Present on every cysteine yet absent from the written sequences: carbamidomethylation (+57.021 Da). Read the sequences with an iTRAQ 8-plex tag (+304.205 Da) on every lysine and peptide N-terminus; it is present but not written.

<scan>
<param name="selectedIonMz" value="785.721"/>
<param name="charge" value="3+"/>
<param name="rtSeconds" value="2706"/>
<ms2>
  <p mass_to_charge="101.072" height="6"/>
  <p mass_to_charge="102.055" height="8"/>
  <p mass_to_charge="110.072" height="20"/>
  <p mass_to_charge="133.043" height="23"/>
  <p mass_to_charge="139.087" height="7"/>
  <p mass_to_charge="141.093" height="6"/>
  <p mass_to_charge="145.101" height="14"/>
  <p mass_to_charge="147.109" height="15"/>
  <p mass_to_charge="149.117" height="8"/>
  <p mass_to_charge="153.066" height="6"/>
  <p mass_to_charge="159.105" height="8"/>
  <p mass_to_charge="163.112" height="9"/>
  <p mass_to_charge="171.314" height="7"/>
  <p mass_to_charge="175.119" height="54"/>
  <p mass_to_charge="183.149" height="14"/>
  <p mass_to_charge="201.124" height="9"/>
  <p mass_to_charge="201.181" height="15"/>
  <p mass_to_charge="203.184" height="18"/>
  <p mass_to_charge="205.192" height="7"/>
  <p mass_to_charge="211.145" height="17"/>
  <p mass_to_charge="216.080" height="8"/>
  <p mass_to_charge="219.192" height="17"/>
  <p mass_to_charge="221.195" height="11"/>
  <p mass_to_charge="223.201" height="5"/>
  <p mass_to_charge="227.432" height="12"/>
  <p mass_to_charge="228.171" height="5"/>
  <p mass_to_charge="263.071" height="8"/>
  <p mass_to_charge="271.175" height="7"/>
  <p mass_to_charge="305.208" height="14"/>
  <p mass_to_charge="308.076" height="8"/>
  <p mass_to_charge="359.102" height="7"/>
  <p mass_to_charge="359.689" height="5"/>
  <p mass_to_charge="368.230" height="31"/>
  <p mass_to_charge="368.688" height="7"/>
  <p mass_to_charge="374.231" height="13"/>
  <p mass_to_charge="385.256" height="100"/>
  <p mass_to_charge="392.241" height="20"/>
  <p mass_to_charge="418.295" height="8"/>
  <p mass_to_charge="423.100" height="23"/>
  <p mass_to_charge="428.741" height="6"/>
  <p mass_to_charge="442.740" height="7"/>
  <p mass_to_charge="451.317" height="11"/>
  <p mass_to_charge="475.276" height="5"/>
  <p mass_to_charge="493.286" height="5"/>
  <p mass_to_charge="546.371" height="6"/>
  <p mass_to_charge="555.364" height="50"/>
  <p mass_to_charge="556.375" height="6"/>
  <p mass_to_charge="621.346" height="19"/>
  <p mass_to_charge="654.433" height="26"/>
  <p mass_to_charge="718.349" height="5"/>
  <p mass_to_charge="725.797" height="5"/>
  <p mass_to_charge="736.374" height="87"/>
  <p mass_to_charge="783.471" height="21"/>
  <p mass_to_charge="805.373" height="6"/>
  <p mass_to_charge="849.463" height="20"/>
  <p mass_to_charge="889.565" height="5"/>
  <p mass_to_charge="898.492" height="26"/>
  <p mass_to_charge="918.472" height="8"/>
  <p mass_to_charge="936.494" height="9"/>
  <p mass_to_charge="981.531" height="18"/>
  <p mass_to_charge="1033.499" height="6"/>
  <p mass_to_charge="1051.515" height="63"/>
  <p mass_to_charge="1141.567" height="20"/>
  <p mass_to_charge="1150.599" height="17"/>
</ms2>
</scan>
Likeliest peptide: STQDLSDVCM(ox)DEVGIPLR
Match probability: 99%
Formula: C90[13C]7H163N26[15N]O36S2
Calculated mass: 2354.1401 Da
Bonds covered: 14 of 17
Order not fixed by the main ion series: C9-M10, G14-I15, P16-L17
Ion assignments: 101.07 is immonium Q, 102.06 is immonium E, 133.04 is immonium C(cam), 175.12 is y1, 183.15 is internal IP-CO, 201.12 is internal LS, 211.15 is internal IP, 263.07 is internal M(ox)D, 271.18 is y2-NH3, 368.23 is y3-NH3, 385.26 is y3, 392.24 is b1, 423.10 is internal CM(ox)D, 475.28 is b2-H2O, 493.29 is b2, 555.36 is y5, 621.35 is b3, 654.43 is y6, 736.37 is b4, 783.47 is y7, 849.46 is b5, 898.49 is y8, 918.47 is b6-H2O, 936.49 is b6, 981.53 is y9-CH4SO, 1033.50 is b7-H2O, 1051.52 is b7, 1141.57 is y10-CH4SO, 1150.60 is b8

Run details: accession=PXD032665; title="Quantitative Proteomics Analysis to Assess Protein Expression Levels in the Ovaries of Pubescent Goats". The sample comes from Capra hircus. Conditions of this sample: strain: Anhui white goat; material: ovary; itraq mix: prepubertal and pubertal ovaries. The enzyme used for digestion was trypsin. What were the spectra measured on? Q Exactive HF.